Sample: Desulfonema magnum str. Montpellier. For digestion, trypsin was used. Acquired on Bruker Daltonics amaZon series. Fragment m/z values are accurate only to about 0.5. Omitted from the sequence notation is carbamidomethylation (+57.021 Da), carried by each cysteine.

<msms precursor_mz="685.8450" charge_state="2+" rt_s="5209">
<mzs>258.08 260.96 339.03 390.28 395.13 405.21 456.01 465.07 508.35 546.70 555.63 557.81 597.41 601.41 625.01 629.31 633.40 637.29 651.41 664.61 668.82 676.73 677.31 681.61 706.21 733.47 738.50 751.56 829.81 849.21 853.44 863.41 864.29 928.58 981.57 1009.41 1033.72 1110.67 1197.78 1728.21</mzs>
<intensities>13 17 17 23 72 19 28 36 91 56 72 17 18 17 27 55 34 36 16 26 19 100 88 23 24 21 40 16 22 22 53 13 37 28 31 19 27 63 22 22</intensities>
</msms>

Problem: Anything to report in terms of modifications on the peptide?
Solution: None.

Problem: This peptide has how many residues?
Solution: 11 residues long.

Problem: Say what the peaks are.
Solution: 390.28 is b_3 | 395.13 is y_3 | 508.35 is y_4 | 555.63 is y_9 2+ | 629.31 is y_10 2+ | 633.40 is b_5 | 637.29 is y_5 | 676.73 is precursor-H2O 2+ | 738.50 is y_6 | 853.44 is y_7 | 863.41 is b_7 | 981.57 is y_8 | 1033.72 is b_9 | 1110.67 is y_9

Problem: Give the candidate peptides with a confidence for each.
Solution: LFEQDTEIGYR - very strong, 99%

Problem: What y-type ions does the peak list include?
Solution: y3, y4, y5, y6, y7, y8, y9 and y10.

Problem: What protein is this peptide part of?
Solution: Cyclic nucleotide-binding domain-containing protein (dnm_034430, A0A975BL31), residues 118 to 128.

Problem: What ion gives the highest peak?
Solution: m/z: 676.73 | Ion: precursor-H2O 2+ | Description: the whole peptide after loss of water